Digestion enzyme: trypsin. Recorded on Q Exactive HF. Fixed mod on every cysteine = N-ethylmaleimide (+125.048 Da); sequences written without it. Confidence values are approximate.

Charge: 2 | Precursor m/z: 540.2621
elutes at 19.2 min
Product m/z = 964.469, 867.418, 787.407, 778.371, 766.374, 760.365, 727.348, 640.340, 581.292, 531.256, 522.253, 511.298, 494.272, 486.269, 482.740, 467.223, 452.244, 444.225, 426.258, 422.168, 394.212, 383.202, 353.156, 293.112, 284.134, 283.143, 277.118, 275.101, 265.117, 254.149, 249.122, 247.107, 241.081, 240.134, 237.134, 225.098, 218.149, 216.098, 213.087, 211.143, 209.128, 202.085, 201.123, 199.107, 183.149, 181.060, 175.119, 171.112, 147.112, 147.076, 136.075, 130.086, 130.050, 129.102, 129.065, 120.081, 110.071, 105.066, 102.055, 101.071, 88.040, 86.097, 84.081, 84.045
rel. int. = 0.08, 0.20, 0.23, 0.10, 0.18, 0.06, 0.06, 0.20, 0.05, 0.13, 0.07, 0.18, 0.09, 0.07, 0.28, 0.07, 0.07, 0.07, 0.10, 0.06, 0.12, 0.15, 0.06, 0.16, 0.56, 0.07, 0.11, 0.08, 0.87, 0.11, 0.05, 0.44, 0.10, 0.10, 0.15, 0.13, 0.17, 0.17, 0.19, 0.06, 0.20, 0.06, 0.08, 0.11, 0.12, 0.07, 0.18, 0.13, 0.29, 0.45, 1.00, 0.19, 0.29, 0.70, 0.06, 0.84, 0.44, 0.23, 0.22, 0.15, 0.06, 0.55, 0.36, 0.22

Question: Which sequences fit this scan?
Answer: EYFEKVHQ - 0.99

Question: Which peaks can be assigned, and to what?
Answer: 136.075 Imm-Y, 265.117 a2, 120.081 Imm-F, 284.134 y2, 147.076 y1, 110.071 Imm-H, 84.081 Imm-K-NH3, 130.050 y1-NH3, 787.407 y6, 102.055 a1, 84.045 Imm-E-H2O, 640.340 y5, 511.298 y4, 293.112 b2, 383.202 y3, 101.071 Imm-Q, 237.134 internal-VH, 531.256 precursor-H2O^2, 394.212 y6^2, 277.118 internal-FE, 778.371 b6-H2O, 494.272 y4-NH3, 275.101 b2-H2O, 467.223 b7^2, 422.168 b3-H2O, 129.065 y1-H2O, 249.122 internal-FE-CO

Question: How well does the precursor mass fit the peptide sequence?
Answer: The calculated m/z is 540.2615, so the error is +1.2 ppm.

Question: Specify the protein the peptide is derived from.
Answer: Thioredoxin-dependent peroxide reductase, mitochondrial (Prdx3, Q9Z0V6), residues 250 to 257.

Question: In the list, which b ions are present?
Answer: b2 and b7.

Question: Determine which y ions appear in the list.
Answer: y1, y2, y3, y4, y5 and y6.